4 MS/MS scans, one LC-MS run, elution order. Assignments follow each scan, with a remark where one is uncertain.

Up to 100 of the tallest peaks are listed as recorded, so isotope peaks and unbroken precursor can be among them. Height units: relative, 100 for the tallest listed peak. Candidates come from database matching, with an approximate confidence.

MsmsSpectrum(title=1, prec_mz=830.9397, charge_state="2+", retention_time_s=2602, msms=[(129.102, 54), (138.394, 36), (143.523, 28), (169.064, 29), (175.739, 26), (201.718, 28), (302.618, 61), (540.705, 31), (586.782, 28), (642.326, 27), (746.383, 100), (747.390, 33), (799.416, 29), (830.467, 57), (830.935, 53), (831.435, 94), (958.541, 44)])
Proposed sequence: KVVDNM[+15.9949]IVPEFTPR
P(correct): 0.60
Explained peaks: y6 746.383; y8 958.541; b7-17 799.416; precursor^2 830.935; y6 iso1 747.390; precursor^2 iso1 831.435

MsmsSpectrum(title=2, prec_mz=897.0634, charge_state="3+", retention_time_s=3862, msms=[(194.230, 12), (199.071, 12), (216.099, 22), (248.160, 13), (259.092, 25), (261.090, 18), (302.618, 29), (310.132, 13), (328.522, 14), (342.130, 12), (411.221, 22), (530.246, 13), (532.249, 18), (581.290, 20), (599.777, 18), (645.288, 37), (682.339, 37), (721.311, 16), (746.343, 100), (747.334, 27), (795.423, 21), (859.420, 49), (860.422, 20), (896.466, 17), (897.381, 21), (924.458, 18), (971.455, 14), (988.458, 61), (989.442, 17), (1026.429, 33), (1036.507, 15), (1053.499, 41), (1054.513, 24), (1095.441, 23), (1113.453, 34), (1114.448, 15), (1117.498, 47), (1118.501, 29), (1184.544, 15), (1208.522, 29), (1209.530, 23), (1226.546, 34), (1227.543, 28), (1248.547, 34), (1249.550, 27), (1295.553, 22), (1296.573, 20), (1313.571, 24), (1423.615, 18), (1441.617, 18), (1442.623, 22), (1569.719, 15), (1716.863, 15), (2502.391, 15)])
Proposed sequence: STQGWAHEESLSQMEEITSM[+15.9949]YTK
P(correct): 0.95
Modified residues: oxidation on M20
Formula: C113H173N29O43S2
Species: Aspergillus brasiliensis
Explained peaks: y2 248.160; y3 411.221; y5 645.288; y6 746.343; y7 859.420; y8 988.458; y9 1117.498; y10 1248.547; b9 1026.429; b10 1113.453; b11 1226.546; b12 1313.571; b13 1441.617; b13^2 721.311; y5-64 581.290; y6-64 682.339; y7-64 795.423; y8-64 924.458; y8-17 971.455; y9-64 1053.499; y10-64 1184.544; b10-18 1095.441; b11-18 1208.522; b12-18 1295.553; b12-17 1296.573; b13-18 1423.615; SQ internal 216.099; EE internal 259.092; ME internal 261.090; y7 iso1 860.422; b10 iso1 1114.448; y9 iso1 1118.501; b11-18 iso1 1209.530; b11 iso1 1227.543; y10 iso1 1249.550; b13 iso1 1442.623

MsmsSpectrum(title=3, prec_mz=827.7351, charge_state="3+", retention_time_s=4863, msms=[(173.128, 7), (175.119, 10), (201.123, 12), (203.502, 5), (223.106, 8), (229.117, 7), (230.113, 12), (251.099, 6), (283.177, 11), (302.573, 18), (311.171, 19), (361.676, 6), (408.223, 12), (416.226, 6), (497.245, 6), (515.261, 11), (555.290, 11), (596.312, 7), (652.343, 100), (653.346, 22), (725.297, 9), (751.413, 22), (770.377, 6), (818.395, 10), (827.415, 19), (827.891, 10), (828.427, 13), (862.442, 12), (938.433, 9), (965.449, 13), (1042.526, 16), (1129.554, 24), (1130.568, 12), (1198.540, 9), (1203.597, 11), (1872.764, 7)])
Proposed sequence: AGTVWVNSYNM[+15.9949]LSYQVPFGGFK
P(correct): 0.90
Modified residues: oxidation on M11
Formula: C116H165N27O32S
Species: Aspergillus brasiliensis
Explained peaks: y4 408.223; y5 555.290; y6 652.343; y7 751.413; y9 1042.526; y10 1129.554; b3 230.113; b5 515.261; y8-17 862.442; b4-18 311.171; b5-18 497.245; b6-18 596.312; TV-28 internal 173.128; TV internal 201.123; y6 iso1 653.346

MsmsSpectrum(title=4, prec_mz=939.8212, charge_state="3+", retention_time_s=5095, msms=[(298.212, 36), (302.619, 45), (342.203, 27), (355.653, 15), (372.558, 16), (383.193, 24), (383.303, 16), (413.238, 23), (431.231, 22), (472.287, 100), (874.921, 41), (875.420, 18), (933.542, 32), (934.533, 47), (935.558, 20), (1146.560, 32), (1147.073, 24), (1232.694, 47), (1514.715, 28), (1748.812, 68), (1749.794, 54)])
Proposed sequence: LALIDPVAYIPHFQDYLSSSDPSIR
P(correct): 0.60
Explained peaks: y4 472.287; y13 1514.715; y15 1748.812; y15^2 874.921; y20^2 1146.560; b3 298.212; LID internal 342.203; DPVA internal 383.193; ALID internal 413.238; PVAY internal 431.231; y15^2 iso1 875.420

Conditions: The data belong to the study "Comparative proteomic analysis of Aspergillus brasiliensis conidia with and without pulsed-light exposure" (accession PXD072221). The sample was sourced from Aspergillus brasiliensis CBS 101740. Shotgun proteomics compared Aspergillus brasiliensis conidia exposed to a high-fluence pulsed-light treatment (xenon lamp) with untreated conidia, to assess molecular alterations such as oxidative damage. Four biological replicates per condition, label-free. The sample: strain: CBS 101740; material: conidia; treatment: untreated control; dose: 0 J/cm2. Peptides were generated by digestion with trypsin. Acquired on Q Exactive HF.